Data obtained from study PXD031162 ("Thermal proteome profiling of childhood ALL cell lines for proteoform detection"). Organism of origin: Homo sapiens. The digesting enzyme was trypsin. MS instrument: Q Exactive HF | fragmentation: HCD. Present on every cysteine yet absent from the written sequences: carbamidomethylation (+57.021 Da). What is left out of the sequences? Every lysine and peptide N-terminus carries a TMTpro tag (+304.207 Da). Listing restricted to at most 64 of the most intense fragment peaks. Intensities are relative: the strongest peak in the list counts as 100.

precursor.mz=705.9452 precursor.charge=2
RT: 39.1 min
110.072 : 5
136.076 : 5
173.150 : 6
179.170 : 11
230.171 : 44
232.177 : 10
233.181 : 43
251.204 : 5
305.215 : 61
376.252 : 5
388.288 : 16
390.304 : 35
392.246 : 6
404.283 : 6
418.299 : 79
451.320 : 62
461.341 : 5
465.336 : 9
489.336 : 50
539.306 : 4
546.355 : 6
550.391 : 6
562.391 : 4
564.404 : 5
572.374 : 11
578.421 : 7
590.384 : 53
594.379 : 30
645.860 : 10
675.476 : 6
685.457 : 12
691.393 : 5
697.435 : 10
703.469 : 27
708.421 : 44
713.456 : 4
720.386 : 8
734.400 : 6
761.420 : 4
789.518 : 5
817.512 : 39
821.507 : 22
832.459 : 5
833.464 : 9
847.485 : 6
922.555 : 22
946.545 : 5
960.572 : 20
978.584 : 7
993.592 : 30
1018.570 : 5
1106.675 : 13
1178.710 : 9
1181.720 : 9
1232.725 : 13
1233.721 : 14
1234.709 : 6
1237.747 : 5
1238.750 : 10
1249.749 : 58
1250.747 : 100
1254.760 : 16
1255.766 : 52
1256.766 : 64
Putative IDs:
1. LATLNE(me)K	90%
Modified residues: methylation on E6
Intensity explained: 50%
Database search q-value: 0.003
Precursor neutral mass: 1409.876 Da
Ion assignments: 305.22 = intact tag, 390.30 = a1, 418.30 = b1, 451.32 = y1, 461.34 = a2, 489.34 = b2, 562.39 = a3, 572.37 = b3-H2O, 590.38 = b3, 594.38 = y2, 675.48 = a4, 685.46 = b4-H2O, 691.39 = y3-NH3, 697.44 = precursor-NH3++, 703.47 = b4, 708.42 = y3, 789.52 = a5, 817.51 = b5, 821.51 = y4, 922.56 = y5, 960.57 = b6, 993.59 = y6